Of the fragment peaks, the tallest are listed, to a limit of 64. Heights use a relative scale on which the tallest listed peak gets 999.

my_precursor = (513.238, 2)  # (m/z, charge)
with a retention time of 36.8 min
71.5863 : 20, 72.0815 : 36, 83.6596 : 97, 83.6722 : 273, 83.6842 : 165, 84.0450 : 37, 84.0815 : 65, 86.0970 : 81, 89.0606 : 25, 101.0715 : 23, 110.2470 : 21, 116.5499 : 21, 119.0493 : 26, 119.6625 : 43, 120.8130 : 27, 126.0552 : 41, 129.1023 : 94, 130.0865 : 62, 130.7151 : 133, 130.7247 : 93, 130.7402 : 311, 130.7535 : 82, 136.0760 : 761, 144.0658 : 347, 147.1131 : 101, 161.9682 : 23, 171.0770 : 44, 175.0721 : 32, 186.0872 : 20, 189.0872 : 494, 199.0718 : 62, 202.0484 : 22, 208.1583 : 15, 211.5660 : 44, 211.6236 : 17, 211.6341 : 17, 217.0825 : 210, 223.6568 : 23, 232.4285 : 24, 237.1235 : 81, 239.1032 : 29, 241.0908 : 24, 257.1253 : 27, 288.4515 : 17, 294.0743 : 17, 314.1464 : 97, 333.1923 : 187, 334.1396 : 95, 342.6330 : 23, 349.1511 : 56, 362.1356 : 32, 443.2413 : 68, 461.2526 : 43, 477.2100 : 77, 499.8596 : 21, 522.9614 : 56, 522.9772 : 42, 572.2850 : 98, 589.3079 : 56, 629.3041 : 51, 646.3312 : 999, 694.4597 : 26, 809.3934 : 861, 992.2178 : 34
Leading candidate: DTYGQQWK
Estimated confidence: high
Protein: Heterogeneous nuclear ribonucleoprotein R (HNRNPR, O43390)
Residues: 626-633
Species: Homo sapiens
Stretches of unproven order: D1-T2
Peak annotations:
imm(Q-NH3)	84.0450
imm(K-NH3)	84.0815
imm(Q)	101.0715
y1-H2O	129.1023
y1-NH3	130.0865
imm(Y)	136.0760
y1	147.1131
GQ internal	186.0872
a2	189.0872
b2-H2O	199.0718
b2	217.0825
QQ internal	257.1253
GQQ internal	314.1464
y2	333.1923
YGQ internal	349.1511
b3-H2O	362.1356
y3-H2O	443.2413
y3	461.2526
YGQQ internal	477.2100
y4-NH3	572.2850
y4	589.3079
y5-NH3	629.3041
y5	646.3312
y6	809.3934

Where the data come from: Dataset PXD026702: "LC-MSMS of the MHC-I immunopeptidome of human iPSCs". Species: Homo sapiens. Sample conditions: strain: Fibro-iPSC; material: cells; treatment: untreated; extract: MHC class I immunoprecipitation (W6/32). Undigested sample; no protease applied. Source instrument: Q Exactive HF.